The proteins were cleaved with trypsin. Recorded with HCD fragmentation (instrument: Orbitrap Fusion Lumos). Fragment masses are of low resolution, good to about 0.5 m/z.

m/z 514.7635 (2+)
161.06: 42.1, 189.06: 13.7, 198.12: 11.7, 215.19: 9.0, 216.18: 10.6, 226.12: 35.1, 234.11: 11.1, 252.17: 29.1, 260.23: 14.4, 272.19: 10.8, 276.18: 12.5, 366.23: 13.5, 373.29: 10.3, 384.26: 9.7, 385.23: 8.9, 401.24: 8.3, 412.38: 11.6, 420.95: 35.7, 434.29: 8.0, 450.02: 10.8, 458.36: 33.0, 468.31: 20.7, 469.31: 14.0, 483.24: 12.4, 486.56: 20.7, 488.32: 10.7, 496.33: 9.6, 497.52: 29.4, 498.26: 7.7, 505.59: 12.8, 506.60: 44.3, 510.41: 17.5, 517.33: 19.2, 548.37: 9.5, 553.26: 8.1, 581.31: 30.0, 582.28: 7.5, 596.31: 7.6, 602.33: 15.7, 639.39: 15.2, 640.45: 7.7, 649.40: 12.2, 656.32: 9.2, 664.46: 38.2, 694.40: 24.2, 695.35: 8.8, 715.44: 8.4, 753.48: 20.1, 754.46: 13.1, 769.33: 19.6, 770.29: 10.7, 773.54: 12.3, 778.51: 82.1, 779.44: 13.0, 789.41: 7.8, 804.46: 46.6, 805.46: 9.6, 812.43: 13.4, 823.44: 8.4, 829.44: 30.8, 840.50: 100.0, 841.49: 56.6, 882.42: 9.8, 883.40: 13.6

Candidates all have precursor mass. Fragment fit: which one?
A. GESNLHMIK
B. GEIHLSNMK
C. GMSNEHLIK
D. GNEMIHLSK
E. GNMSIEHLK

Candidate C: GMSNEHLIK. Matches among the b and y ions: 5 for A, 2 for B, 14 for C, 3 for D and 6 for E.

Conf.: 0.99
Interpreted peaks: 840.50 = y7, 841.49 = y7+i, 506.60 = prec-NH3²⁺, 161.06 = a2, 420.95 = y7²⁺, 753.48 = y6, 769.33 = b7, 510.41 = y4, 639.39 = y5, 260.23 = y2, 189.06 = b2, 276.18 = b3, 770.29 = b7+i, 373.29 = y3, 882.42 = b8, 656.32 = b6, 823.44 = y7-NH3, 640.45 = y5+i